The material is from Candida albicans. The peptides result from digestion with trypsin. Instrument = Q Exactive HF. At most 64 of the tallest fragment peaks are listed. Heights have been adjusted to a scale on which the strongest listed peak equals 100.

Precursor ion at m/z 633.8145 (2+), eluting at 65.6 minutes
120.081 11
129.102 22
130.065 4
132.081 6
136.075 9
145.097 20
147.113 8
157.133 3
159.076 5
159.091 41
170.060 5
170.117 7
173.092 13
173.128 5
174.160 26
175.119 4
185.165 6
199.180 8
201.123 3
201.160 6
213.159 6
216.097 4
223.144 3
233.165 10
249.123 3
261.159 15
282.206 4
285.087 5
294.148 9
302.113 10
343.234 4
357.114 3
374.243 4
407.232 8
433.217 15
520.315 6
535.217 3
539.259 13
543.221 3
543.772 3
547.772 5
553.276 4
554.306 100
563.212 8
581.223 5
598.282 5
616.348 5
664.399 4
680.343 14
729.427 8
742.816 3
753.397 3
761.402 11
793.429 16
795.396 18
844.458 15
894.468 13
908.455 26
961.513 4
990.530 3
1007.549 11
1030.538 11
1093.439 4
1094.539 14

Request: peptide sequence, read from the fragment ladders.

For the precursor at m/z 633.8145 in charge state 2+, the neutral mass is 1265.614 Da.

For the y series, read from the C-terminus and start from water plus a proton (19.018):
y1 147.113: +128.095 = K
y2 294.148: +147.035 = M(+15.99)
y3 407.232: +113.084 = L/I
y4 520.315: +113.083 = L/I
y5 680.343: +160.028 = C(+57.02)
y6 793.429: +113.086 = L/I
y7 908.455: +115.026 = D
y8 1094.539: +186.084 = W
From the last y ion to the whole peptide (MH+): 172.08 = a gap (could be A + T, in either order)

That gives {172.08}WDLC(+57.02)LLM(+15.99)K; these steps do not settle the rest. Each L may be isoleucine.

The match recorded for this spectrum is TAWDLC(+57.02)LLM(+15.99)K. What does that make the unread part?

172.08 Da is TA, whose residues add up to 172.085.
Its calculated mass is 1265.615 Da, and the precursor gives 1265.614.

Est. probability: 0.99
Fragment matches: {"y1-H2O+": 129.10, "a2+": 145.10, "y1+": 147.11, "immonium W": 159.09, "b2+": 173.09, "y2+": 294.15, "y3-CH4SO+": 343.23, "y3+": 407.23, "y4+": 520.32, "y8-NH3++": 539.26, "y8++": 547.77, "y5-CH4SO+": 616.35, "y5+": 680.34, "y6-CH4SO+": 729.43, "y6+": 793.43, "y7-CH4SO+": 844.46, "y7+": 908.46, "y8-CH4SO+": 1030.54, "y8+": 1094.54}